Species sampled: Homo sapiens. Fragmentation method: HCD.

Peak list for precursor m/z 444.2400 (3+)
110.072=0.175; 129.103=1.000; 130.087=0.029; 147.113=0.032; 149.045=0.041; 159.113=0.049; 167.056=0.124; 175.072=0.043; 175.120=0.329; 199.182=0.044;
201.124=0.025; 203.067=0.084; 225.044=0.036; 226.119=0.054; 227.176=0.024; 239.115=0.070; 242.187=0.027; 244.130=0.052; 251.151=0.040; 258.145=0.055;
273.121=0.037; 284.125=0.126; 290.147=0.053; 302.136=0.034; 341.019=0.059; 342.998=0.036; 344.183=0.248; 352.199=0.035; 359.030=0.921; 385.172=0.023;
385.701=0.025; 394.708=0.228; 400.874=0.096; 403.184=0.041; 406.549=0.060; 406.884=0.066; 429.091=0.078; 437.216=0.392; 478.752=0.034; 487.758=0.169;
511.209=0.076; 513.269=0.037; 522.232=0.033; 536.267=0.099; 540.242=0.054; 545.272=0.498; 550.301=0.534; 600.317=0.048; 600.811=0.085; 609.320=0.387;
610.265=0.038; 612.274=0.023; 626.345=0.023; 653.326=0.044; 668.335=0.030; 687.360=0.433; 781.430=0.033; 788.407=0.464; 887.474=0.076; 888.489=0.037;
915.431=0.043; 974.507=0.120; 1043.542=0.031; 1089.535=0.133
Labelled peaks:
175.120 y1 +R
290.147 y2 +D
437.216 y3 +F
550.301 y4 +L
687.360 y5 +H
344.183 y5^2
788.407 y6 +T
394.708 y6^2
887.474 y7 +V
974.507 y8 +S
487.758 y8^2
1089.535 y9 +D
545.272 y9^2
609.320 y10^2 +K
406.549 y10^3
242.187 b2 +IK
781.430 b7
273.121 y2-17
385.701 y6-18^2
478.752 y8-18^2
536.267 y9-18^2
600.317 y10-18^2
600.811 y10-17^2
175.072 internal DS-28
201.124 internal VT
203.067 internal DS
239.115 internal TH
244.130 internal KD
251.151 internal HL
284.125 internal DSV-18
302.136 internal DSV
352.199 internal THL
403.184 internal DSVT
110.072 imm. H
406.884 y10^3+i
Possible peptides: {"IKDSVTHLFDR": "90%"}
Mods: none; Elemental formula: C59H95N17O18; Calculated monoisotopic mass: 1329.7041 Da; Backbone bonds with an ion: 10 of 10; Measured neutral mass: 1329.698 Da; Order taken from the database: none